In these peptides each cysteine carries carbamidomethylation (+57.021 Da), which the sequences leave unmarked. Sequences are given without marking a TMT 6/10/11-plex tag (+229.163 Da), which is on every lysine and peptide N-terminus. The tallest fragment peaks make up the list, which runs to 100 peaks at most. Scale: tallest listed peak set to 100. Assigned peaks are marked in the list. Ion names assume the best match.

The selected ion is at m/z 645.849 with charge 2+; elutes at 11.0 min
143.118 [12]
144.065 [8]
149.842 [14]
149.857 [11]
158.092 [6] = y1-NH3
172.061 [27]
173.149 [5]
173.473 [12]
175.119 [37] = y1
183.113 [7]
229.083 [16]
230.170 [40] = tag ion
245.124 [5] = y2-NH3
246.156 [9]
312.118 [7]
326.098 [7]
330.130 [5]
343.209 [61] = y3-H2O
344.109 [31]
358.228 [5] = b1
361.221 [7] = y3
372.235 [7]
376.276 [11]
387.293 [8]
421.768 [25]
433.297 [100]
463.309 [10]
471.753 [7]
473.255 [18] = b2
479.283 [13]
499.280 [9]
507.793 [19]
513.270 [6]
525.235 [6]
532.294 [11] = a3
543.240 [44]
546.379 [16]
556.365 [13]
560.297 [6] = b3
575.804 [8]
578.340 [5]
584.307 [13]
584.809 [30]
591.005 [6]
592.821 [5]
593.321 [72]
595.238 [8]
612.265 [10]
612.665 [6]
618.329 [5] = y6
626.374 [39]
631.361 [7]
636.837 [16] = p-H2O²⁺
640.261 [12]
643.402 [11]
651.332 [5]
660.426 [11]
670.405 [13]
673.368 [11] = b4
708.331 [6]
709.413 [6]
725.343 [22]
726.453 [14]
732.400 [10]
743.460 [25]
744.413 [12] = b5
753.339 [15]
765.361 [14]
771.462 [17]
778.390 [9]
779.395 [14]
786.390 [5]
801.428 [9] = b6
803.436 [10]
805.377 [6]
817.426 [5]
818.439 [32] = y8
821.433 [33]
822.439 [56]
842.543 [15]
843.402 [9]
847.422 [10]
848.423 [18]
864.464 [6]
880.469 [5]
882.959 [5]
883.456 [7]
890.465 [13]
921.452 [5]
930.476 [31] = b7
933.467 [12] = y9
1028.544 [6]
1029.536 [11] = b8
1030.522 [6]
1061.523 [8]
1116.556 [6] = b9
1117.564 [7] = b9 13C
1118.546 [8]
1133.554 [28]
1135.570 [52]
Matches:
#1 QDSLAGEVSR - 99%
Mods: only the fixed ones
Formula: C50[13C]4H92N15[15N]O20
Explained intensity: 23%
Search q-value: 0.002
Taxon: Chlamydomonas reinhardtii
Order not fixed by the main ion series: none

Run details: Species: Chlamydomonas reinhardtii. Recorded for this sample: material: extracellular vesicles from culture medium. The protein sample was treated with trypsin for digestion. Acquired on Orbitrap Fusion with HCD.